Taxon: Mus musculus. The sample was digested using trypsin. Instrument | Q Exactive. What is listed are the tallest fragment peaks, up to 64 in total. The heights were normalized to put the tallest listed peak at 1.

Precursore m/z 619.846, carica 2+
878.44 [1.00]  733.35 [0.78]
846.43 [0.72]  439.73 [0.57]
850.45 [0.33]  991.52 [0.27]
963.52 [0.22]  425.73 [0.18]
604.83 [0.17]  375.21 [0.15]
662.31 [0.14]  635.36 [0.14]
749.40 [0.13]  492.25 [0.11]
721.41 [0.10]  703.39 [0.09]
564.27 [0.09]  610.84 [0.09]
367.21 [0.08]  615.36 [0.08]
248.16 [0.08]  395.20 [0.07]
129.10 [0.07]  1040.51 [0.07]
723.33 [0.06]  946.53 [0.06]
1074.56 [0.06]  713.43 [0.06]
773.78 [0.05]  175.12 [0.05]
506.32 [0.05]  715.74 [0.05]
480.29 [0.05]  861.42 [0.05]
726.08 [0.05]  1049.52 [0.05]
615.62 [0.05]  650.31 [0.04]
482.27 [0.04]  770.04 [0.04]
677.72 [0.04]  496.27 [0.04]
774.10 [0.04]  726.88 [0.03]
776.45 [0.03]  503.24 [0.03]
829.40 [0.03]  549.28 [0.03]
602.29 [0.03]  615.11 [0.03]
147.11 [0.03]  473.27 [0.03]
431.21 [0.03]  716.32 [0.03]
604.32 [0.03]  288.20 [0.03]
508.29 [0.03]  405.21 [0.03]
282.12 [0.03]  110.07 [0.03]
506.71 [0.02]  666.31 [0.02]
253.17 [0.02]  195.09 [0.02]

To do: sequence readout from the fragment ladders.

Precursor at m/z 619.846 and 2+, hence neutral mass 1237.677 Da.

y ions: C-terminus first, starting mass water plus a proton (19.018):
y1 147.11: +128.09 = K
y2 248.16: +101.05 = T
y(n) 604.32: +356.16 = an unresolved gap
Mass difference, last y ion to MH+: 634.36 = an unresolved gap

b series, read from the N-terminus, beginning at a proton (1.007):
b(n) 506.32: +505.31 = an unresolved gap
b(n) 635.36: +129.04 = E
b(n) 749.40: +114.04 = N
b(n) 878.44: +129.04 = E
b(n) 991.52: +113.08 = L/I
Subtracting water and the last b ion from MH+: 229.15 = a mass that would fit K + T

Sequence with mass gaps: {505.31}ENELTK. Leu and Ile weigh the same, so both are written L.

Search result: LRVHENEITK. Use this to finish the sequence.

The gap of 505.31 is LRVH, calculated 505.313.
Whole peptide: calculated 1237.678 Da, measured 1237.677.

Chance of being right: 98%
Marked peaks: b7 (878.44) | b7 2+ (439.73) | a7 (850.45) | b8 (991.52) | b6 2+ (375.21) | b5 (635.36) | b6 (749.40) | a6 (721.41) | precursor-H2O 2+ (610.84) | y2 (248.16) | y1-H2O (129.10) | b9-H2O (1074.56) | b4 (506.32) | b7-NH3 (861.42) | b8 2+ (496.27) | y1 (147.11) | y4-NH3 (473.27) | b7-NH3 2+ (431.21) | y5 (604.32) | immonium H (110.07) | b2-NH3 (253.17)